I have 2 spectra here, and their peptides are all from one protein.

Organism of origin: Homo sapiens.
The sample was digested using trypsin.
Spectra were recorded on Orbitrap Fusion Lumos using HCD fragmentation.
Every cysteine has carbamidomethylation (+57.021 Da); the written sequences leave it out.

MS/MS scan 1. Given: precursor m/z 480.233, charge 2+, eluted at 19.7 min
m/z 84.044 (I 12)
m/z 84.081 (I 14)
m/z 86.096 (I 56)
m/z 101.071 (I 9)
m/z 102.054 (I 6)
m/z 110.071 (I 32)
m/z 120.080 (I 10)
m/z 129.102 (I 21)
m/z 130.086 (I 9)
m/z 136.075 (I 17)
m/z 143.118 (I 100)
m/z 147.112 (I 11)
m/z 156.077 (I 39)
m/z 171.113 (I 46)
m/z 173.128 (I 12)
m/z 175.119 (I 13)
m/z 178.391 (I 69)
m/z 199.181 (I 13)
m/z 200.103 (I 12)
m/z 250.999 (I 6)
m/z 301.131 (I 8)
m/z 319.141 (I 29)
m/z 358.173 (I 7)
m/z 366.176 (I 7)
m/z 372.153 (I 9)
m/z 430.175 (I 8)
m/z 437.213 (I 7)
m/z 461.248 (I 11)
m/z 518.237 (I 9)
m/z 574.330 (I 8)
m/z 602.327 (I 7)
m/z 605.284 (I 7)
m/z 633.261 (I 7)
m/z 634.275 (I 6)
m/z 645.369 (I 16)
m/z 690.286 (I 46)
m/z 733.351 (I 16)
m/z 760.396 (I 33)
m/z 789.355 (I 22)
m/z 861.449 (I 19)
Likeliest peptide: AVVGDAQYH - very high, 99%
Matched peaks:
84.04,imm. Q-NH3
101.07,imm. Q
110.07,imm. H
136.08,imm. Y
143.12,a2
156.08,y1
171.11,b2
200.10,internal AQ
301.13,y2-H2O
319.14,y2
372.15,internal GDAQ
430.18,y3-NH3
518.24,y4
633.26,y5
690.29,y6
789.36,y7

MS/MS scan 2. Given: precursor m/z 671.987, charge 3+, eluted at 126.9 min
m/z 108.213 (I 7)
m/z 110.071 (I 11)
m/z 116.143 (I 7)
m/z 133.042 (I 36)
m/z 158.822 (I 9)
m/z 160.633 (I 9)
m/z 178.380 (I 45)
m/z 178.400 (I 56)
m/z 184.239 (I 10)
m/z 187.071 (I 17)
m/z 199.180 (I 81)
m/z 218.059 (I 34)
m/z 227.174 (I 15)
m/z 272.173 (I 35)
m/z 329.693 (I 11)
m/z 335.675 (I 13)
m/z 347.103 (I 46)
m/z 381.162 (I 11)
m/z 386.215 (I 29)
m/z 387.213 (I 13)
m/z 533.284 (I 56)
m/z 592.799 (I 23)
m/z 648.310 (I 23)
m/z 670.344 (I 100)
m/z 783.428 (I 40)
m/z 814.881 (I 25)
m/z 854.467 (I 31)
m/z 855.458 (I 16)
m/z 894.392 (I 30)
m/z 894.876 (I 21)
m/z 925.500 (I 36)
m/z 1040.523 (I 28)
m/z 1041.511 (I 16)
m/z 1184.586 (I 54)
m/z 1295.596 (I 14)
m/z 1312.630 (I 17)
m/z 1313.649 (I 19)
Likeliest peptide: LLCGEEQGSDAALHFNPR - very high, 99%
Matched peaks:
110.07,imm. H
133.04,imm. C(cam)
187.07,internal GE
199.18,a2
218.06,internal CG
227.17,b2
272.17,y2
335.68,y5^2
347.10,internal CGE
386.22,y3
387.21,b3
533.28,y4
592.80,y11^2
648.31,y12-NH3^2
670.34,y5
783.43,y6
814.88,b15^2
854.47,y7
894.39,y16^2
925.50,y8
1040.52,y9
1184.59,y11
1295.60,y12-NH3
1312.63,y12

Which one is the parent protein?
Galectin-7 (LGALS7, P47929).

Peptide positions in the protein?
LLCGEEQGSDAALHFNPR (37-54), AVVGDAQYH (100-108).

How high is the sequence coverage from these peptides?
Coverage: 27 of 136 residues, 20%.